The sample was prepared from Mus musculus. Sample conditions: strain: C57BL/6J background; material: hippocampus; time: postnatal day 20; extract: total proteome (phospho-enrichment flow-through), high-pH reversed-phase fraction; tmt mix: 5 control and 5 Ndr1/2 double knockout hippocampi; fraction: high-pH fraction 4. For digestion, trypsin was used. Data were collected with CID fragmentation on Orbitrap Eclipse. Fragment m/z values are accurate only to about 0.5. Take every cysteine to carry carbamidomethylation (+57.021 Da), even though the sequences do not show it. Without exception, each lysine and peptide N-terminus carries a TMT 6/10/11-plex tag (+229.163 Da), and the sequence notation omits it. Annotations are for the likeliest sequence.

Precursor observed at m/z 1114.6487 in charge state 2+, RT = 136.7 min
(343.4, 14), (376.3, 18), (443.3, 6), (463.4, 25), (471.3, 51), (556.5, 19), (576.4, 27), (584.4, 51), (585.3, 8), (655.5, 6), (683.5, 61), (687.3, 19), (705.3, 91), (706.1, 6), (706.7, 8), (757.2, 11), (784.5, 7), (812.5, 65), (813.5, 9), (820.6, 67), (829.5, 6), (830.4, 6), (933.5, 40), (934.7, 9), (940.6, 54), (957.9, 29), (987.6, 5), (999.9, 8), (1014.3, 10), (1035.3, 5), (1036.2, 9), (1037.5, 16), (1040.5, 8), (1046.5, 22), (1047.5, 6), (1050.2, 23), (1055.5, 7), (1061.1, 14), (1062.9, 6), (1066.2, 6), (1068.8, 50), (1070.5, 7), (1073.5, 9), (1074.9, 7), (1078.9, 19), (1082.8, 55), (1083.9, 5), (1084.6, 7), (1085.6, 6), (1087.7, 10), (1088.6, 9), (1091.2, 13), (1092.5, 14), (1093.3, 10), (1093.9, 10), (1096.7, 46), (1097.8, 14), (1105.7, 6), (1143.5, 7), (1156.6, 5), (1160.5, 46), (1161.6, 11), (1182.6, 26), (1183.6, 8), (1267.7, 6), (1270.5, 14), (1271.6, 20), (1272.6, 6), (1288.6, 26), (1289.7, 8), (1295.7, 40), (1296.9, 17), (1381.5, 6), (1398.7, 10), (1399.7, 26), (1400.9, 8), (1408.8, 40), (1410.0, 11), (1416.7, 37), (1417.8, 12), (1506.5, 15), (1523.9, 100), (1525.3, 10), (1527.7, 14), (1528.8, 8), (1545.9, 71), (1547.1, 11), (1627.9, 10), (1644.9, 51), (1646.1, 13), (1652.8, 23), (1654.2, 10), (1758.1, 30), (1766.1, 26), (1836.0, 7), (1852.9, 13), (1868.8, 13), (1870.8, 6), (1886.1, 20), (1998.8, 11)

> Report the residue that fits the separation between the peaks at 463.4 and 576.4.
Subtraction gives 113.0, which matches the residue mass of leucine or isoleucine (L/I) (113.1).

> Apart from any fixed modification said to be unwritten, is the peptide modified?
No modification to report.

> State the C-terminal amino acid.
Residue: lysine (K).

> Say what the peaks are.
1523.9 [b11], 705.3 [y4], 1545.9 [y11], 820.6 [y5], 812.5 [b5], 683.5 [b4], 940.6 [b6], 584.4 [b3], 471.3 [b2], 1644.9 [y12], 1068.8 [b7], 1160.5 [y8], 1408.8 [b10], 1295.7 [b9], 933.5 [y6], 1416.7 [y10], 1758.1 [y13], 576.4 [y3], 1182.6 [b8], 1288.6 [y9], 1766.1 [b13], 1399.7 [y10-NH3], 463.4 [y2], 1652.8 [b12], 1046.5 [y7], 1886.1 [y14], 687.3 [y4-H2O], 556.5 [a3], 376.3 [y1], 343.4 [b1], 1646.1 [y12 isotope], 1852.9 [b14], 1417.8 [y10 isotope], 1410.0 [b10 isotope], 1161.6 [y8 isotope], 1627.9 [y12-NH3], 1398.7 [y10-H2O], 934.7 [y6 isotope], 813.5 [b5 isotope], 585.3 [b3 isotope], 1289.7 [y9 isotope], 1183.6 [b8 isotope], 1400.9 [y10-NH3 isotope], 784.5 [a5], 1836.0 [b14-NH3], 1047.5 [y7 isotope], 443.3 [a2], 1267.7 [a9], 655.5 [a4], 1105.7 [p-H2O 2+]

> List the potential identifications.
LQIVEQQNLIDELSK - very strong